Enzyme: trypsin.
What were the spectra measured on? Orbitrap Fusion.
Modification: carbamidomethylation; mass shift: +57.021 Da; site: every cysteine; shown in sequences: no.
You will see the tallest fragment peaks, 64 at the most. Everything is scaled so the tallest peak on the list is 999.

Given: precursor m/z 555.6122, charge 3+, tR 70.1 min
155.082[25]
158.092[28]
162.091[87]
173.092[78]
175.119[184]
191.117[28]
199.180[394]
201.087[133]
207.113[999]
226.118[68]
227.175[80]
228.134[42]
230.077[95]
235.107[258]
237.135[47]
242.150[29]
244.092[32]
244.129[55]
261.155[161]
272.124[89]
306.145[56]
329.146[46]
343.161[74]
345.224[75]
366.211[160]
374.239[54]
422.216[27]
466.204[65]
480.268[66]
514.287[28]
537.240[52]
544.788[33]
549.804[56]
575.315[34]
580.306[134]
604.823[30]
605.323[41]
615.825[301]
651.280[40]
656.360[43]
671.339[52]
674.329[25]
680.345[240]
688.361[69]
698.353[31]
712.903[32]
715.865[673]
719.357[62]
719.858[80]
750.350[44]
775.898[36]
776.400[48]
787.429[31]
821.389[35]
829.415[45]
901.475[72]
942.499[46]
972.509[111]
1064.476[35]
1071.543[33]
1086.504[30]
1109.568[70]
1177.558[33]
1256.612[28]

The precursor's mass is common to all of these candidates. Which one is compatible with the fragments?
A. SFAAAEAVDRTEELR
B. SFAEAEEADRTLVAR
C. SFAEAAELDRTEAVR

C, SFAEAAELDRTEAVR.

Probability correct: 99%
Ion assignments: 158.092 y1-NH3; 173.092 int(AE-CO); 175.119 y1; 201.087 int(AE); 207.113 a2; 235.107 b2; 272.124 int(AEA); 306.145 b3; 343.161 int(AEAA); 345.224 y3; 366.211 y6²⁺; 480.268 y8²⁺; 544.788 y9²⁺; 575.315 y5; 580.306 y10²⁺; 615.825 y11²⁺; 671.339 y12-H2O²⁺; 680.345 y12²⁺; 715.865 y13²⁺; 829.415 y7-NH3; 942.499 y8-NH3; 1071.543 y9-NH3
Probably co-isolated: LLNDVHANVANELNK, charge 3, m/z 555.30; its peaks: 227.175 b2; 261.155 y2; 374.239 y3; 688.361 y6; 787.429 y7; 901.475 y8; 972.509 y9; 1109.568 y10